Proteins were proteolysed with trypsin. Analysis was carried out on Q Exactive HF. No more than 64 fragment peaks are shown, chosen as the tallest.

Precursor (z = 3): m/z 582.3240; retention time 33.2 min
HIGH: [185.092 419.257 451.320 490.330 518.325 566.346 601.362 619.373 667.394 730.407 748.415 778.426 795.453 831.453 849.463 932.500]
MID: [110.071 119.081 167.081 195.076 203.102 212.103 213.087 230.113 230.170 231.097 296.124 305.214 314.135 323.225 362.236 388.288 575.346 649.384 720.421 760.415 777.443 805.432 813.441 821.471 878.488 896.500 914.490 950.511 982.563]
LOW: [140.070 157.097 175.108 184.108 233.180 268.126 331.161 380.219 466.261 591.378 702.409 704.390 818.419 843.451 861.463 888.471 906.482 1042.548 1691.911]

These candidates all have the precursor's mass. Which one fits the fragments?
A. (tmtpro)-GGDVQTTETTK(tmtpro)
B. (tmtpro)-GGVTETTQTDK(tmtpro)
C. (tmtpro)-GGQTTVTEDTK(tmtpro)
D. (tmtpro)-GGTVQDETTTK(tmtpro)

B ((tmtpro)-GGVTETTQTDK(tmtpro)). Matched b and y ions: 3 for A, 12 for B, 4 for C and 4 for D.

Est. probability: 99%
Assigned peaks: 157.097 int. GV; 175.108 int. TT-CO; 185.092 int. TT-H2O; 203.102 int. TT; 212.103 int. TQ-H2O; 213.087 int. TE-H2O; 230.113 int. TQ; 231.097 int. TE; 305.214 cleaved tag; 331.161 int. TTQ; 362.236 b1; 419.257 b2; 451.320 y1; 490.330 a3; 518.325 b3; 566.346 y2; 591.378 a4; 601.362 b4-H2O; 619.373 b4; 649.384 y3-H2O; 667.394 y3; 720.421 a5; 730.407 b5-H2O; 748.415 b5; 777.443 y4-H2O; 778.426 y4-NH3; 795.453 y4; 821.471 a6; 831.453 b6-H2O; 849.463 b6; 878.488 y5-H2O; 896.500 y5; 932.500 b7-H2O; 950.511 b7